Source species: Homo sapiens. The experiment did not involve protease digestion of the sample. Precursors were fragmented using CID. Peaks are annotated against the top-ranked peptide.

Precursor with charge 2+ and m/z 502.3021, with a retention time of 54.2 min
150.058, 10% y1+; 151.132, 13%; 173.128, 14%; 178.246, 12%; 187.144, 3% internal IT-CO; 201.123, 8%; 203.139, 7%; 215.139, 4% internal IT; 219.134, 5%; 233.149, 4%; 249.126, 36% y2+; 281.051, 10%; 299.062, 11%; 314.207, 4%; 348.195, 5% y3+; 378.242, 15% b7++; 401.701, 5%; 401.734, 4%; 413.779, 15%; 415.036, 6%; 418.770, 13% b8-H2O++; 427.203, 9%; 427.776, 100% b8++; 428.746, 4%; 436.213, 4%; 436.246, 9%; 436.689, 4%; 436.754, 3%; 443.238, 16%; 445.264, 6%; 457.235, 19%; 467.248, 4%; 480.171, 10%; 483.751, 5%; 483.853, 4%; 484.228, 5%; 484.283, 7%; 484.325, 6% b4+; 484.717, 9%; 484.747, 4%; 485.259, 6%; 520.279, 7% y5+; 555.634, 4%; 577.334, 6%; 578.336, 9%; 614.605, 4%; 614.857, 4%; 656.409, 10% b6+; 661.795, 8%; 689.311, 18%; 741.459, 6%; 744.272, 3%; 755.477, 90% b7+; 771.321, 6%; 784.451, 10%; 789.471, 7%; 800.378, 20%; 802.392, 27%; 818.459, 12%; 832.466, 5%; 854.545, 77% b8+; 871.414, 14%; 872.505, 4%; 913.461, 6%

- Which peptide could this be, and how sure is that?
  TRLITAVVM - 99%

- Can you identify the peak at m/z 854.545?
  The peak at m/z 854.545 comes from b8+, that is, the first 8 residues (TRLITAVV), charge 1+.

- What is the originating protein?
  Protein transport protein Sec31A (SEC31A, O94979), residues 626 to 634.

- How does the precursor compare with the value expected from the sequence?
  m/z (calc) = 502.3021; error = +0.1 ppm.

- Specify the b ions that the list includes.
  b4, b6, b7 and b8.